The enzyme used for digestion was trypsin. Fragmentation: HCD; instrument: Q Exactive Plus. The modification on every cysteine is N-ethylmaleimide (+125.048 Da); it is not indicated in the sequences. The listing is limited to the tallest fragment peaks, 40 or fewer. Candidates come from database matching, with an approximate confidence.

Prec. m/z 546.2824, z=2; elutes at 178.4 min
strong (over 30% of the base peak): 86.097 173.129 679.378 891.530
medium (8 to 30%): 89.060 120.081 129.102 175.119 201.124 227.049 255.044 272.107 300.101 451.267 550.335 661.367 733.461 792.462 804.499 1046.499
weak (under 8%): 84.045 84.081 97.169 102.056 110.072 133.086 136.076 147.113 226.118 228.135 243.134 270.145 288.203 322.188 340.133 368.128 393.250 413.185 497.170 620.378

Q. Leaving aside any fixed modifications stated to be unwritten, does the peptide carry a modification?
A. No, nothing to report.

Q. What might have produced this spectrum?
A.
  CAIEVYIR	high

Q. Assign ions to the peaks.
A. imm E-H2O 84.045, imm L/I 86.097, imm E 102.056, imm Y 136.076, y1 175.119, int(IE) 243.134, a2 272.107, y2 288.203, b2 300.101, b3 413.185, y3 451.267, y4 550.335, y5-H2O 661.367, y5 679.378, y6 792.462
Further peaks fit a co-eluting peptide: SLSALNLFVK (2+), giving y1 147.113, b2 201.124, y3 393.250, y5 620.378, y6 733.461, y7 804.499, y8 891.530